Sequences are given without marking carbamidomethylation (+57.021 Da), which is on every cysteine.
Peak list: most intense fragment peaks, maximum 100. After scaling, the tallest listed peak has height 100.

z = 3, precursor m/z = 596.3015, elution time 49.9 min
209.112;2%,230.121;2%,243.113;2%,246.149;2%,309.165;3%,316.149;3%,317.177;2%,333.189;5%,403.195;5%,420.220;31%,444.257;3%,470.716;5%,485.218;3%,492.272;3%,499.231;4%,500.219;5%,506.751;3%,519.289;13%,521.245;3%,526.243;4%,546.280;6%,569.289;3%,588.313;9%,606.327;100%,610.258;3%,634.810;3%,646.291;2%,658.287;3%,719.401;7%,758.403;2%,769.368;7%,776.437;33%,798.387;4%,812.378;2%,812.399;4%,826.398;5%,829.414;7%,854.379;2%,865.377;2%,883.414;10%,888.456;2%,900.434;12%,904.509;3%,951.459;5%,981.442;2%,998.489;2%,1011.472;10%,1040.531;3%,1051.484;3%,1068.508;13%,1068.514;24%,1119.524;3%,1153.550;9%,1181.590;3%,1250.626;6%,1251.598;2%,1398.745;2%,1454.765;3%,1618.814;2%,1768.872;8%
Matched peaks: {"606.327": "y6+", "776.437": "y8+", "420.220": "y4+", "1068.508": "b12+", "519.289": "y5+", "1011.472": "b11+", "883.414": "b10+", "588.313": "y6-H2O+", "719.401": "y7+", "769.368": "b8+", "1250.626": "b14-H2O+", "403.195": "y4-NH3+", "826.398": "b9+", "333.189": "y3+", "526.243": "b12-NH3++", "798.387": "b18-NH3++", "634.810": "b14++", "1051.484": "b12-NH3+", "904.509": "y9+", "1181.590": "b13+", "758.403": "y8-H2O+", "243.113": "internal GGQ", "1251.598": "b14-NH3+", "1618.814": "y17+"}
Putative peptide: APSVHGGYGGQGISVSSAR, probability 0.99
PTMs: none
Chemical formula: C75H119N25O26
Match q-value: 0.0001
Observed mass: 1785.883 Da

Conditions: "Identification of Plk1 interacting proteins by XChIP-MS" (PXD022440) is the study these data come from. The sample was prepared from Xenopus laevis. The sample: material: chromatin immunoprecipitate from sperm nuclei replicated in egg extract; extract: formaldehyde cross-linked chromatin immunoprecipitation, in-gel tryptic digest. The proteins underwent trypsin digestion. The instrument was TripleTOF 4600.